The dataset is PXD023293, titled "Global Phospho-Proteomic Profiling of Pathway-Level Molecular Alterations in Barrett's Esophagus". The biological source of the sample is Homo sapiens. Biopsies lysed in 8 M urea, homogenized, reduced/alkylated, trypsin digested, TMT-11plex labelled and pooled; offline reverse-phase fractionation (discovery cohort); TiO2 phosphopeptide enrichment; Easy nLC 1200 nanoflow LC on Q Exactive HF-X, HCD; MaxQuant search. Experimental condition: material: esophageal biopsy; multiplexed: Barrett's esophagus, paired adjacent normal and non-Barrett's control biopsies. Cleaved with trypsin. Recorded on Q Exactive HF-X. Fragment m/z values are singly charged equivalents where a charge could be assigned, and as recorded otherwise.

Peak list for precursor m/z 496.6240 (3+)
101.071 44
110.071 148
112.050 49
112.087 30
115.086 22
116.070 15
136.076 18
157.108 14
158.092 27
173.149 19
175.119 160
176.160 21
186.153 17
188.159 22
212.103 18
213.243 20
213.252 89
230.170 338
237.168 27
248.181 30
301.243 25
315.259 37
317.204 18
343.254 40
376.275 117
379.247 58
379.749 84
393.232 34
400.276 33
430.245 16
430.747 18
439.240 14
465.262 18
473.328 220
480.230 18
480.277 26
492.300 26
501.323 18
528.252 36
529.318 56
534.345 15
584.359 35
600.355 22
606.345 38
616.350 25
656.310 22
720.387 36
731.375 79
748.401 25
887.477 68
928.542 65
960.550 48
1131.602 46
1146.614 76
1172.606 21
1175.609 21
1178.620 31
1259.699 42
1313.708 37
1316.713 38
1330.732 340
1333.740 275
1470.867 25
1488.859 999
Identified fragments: y1 376.275; y2 473.328; y2^2 237.168; y4^2 379.247; y6^2 480.277; b1 343.254; b2 400.276; b3 529.318; b4 616.350; b5 731.375; b6 887.477; y3-17 584.359; a1 315.259; a3 501.323; Imm-Q 101.071; Imm-R-17 112.087; tag ion 230.170
Sequences that fit:
#1 [TMT6plex]-IGESDRQPK[TMT6plex]	0.99
Formula: C58[13C]8H112N16[15N]2O20
Theoretical neutral mass: 1486.8509 Da
Precursor error: -0.5 ppm
Taxon: Homo sapiens
Measured neutral mass: 1486.850 Da
Residues whose order the peaks leave open: none